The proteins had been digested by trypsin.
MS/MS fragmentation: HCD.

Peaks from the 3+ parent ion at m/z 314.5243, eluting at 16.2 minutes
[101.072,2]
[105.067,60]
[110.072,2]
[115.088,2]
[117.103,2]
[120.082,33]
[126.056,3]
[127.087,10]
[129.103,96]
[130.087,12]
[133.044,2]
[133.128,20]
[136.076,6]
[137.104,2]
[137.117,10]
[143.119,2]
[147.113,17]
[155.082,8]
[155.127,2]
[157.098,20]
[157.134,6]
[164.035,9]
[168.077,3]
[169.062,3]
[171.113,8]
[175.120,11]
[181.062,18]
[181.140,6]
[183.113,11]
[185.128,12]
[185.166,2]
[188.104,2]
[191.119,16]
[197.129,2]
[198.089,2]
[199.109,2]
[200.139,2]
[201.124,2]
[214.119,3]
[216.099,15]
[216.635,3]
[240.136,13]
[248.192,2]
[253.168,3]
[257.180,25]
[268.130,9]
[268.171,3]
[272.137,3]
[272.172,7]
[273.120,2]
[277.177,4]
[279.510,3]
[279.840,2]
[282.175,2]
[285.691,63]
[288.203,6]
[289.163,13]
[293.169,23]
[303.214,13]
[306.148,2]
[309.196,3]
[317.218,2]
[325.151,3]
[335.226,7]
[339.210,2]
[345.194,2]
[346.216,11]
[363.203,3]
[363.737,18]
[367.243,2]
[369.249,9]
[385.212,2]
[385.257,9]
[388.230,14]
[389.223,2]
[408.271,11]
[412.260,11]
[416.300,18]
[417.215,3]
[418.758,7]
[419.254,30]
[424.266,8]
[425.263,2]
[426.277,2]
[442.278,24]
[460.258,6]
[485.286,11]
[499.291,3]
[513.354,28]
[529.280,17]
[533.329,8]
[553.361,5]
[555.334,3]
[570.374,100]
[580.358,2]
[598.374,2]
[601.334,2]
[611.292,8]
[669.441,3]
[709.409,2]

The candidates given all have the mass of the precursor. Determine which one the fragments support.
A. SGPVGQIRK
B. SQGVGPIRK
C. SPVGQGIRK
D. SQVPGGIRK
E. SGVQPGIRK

B. Totals of matched b and y ions: 3 for A, 12 for B, 3 for C, 5 for D and 5 for E.

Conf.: 99%
Marked peaks: 147.113 = y1, 303.214 = y2, 416.300 = y3, 513.354 = y4, 257.180 = y4++, 570.374 = y5, 285.691 = y5++, 669.441 = y6, 335.226 = y6++, 363.737 = y7++, 216.099 = b2, 273.120 = b3, 129.103 = y1-H2O, 130.087 = y1-NH3, 200.139 = y3-NH3++, 277.177 = y5-NH3++, 419.254 = y8-NH3++, 198.089 = b2-H2O, 389.223 = b8-H2O++, 188.104 = a2, 214.119 = internal GVG, 424.266 = internal GPIR, 101.072 = Imm-Q